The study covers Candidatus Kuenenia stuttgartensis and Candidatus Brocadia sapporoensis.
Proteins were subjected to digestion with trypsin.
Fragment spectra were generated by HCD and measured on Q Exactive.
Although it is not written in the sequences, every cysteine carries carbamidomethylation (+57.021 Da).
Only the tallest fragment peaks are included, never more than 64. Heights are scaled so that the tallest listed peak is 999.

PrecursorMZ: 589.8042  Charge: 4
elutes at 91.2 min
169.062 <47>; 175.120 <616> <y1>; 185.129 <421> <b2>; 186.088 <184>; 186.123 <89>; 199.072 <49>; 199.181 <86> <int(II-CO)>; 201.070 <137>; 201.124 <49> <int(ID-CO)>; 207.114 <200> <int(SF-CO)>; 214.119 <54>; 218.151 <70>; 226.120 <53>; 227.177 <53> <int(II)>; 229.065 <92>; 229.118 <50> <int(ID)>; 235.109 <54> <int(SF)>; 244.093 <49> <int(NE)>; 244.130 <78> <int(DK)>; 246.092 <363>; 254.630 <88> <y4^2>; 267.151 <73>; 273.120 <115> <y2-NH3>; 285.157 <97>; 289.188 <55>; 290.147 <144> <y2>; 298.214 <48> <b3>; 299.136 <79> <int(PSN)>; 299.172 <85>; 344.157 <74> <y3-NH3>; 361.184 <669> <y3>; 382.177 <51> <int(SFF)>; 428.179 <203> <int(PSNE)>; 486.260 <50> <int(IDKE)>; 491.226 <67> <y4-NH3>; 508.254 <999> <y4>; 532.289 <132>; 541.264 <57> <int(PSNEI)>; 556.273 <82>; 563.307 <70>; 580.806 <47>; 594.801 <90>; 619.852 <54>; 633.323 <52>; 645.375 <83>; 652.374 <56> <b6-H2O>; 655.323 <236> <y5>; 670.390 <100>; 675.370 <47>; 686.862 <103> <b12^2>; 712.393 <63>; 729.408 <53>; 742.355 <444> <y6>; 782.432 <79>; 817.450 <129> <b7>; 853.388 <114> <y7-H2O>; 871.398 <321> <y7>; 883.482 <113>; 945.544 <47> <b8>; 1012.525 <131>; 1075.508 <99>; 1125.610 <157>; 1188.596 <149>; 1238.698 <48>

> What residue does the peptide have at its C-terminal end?
R, arginine.

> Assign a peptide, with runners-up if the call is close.
AIIDKEFKPSNEIESFFADR (prob. 99%)

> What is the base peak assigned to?
Ion y4 is the peak at m/z 508.254: the last 4 residues (FADR), charge 1+.

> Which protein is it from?
Uncharacterized protein (KSMBR1_3706, A0A2C9CJT6, Kuenenia stuttgartiensis), residues 81 to 100 (other genes whose proteins hold it: 1).